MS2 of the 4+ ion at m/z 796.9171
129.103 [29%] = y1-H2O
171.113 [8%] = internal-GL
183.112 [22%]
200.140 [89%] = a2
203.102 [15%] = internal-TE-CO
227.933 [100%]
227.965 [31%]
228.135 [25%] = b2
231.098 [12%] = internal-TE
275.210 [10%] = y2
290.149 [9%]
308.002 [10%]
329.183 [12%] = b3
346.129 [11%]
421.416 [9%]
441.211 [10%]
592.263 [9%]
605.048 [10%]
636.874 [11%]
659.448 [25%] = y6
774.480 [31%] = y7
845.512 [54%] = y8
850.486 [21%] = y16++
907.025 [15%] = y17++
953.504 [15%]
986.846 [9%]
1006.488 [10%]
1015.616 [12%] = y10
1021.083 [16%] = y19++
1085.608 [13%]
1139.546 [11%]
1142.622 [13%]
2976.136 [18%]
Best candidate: NLTEDNSQNQDLIAKLEDQGLADASLLKK - 90%
Modifications: none | Explained intensity: 54% | Residues the ladder does not order: N1-L2, E4-Q10, D11-L12, A14-Q19, G20-L21, A24-L27

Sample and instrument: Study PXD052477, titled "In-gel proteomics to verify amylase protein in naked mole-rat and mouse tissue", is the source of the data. Organisms in this study: Mus musculus and Heterocephalus glaber. Sample details: extract: in-gel tryptic digest. Cleavage enzyme: trypsin. Precursors were fragmented using HCD; instrument: Orbitrap Exploris 480.